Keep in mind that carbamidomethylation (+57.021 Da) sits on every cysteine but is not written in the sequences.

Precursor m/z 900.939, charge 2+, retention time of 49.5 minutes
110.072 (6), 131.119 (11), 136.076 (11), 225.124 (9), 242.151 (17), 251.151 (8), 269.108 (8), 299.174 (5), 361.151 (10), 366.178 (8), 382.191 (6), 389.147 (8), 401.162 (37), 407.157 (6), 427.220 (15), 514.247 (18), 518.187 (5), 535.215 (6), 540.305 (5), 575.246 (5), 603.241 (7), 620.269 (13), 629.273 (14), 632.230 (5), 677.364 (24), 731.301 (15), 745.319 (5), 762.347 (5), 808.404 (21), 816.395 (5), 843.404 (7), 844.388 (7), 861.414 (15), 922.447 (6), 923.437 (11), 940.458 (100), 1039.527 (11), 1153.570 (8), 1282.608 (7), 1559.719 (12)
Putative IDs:
#1 IQGGYENVPTIDIHMN | 99%
PTMs: none
Elemental formula: C78H121N21O26S
Calculated monoisotopic mass: 1799.8512 Da
Organism: Homo sapiens
Precursor neutral mass: 1799.863 Da
Residues the ladder does not order: G4-Y5, T10-I11, H14-N16
Annotated peaks: [(110.072, "immonium H"), (136.076, "immonium Y"), (225.124, "b2-NH3"), (242.151, "b2"), (251.151, "internal IH"), (269.108, "internal HM"), (299.174, "b3"), (366.178, "internal DIH"), (382.191, "internal IHM"), (389.147, "internal YEN-H2O"), (401.162, "y3"), (407.157, "internal YEN"), (427.220, "internal PTID"), (514.247, "y4"), (540.305, "internal PTIDI"), (629.273, "y5"), (677.364, "internal PTIDIH"), (745.319, "b7-NH3"), (762.347, "b7"), (843.404, "y7"), (844.388, "y15++"), (861.414, "b8"), (922.447, "y8-H2O"), (923.437, "y8-NH3"), (940.458, "y8"), (1039.527, "y9"), (1153.570, "y10"), (1282.608, "y11"), (1559.719, "y14")]

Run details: Sampled organism(s): Homo sapiens. Ion dissociation was performed by HCD.